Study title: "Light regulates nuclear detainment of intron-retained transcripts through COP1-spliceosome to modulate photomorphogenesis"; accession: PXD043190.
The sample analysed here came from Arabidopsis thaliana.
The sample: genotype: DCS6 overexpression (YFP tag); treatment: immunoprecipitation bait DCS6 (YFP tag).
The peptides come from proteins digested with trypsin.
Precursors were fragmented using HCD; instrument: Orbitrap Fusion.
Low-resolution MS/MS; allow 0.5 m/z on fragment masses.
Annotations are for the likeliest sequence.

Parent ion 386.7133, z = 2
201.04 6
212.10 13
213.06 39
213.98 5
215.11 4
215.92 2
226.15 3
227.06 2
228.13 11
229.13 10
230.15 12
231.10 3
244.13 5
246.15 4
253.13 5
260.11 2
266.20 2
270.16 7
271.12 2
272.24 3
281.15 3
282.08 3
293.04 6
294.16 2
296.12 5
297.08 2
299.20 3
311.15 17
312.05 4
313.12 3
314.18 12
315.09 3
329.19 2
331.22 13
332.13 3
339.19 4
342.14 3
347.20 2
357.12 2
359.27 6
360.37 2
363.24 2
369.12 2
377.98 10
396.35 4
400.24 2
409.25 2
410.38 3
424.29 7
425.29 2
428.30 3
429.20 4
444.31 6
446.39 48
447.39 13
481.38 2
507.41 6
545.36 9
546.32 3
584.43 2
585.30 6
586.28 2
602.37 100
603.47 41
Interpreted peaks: 331.22 y4, 446.39 y5, 545.36 y6, 602.37 y7, 228.13 b3, 428.30 y5-H2O, 424.29 b5-H2O, 377.98 prec-H2O^2, 425.29 b5-H2O+i, 447.39 y5+i, 546.32 y6+i, 603.47 y7+i
Peptide call: GLGVDIGAA, probability 0.80
Precursor neutral mass: 771.412 Da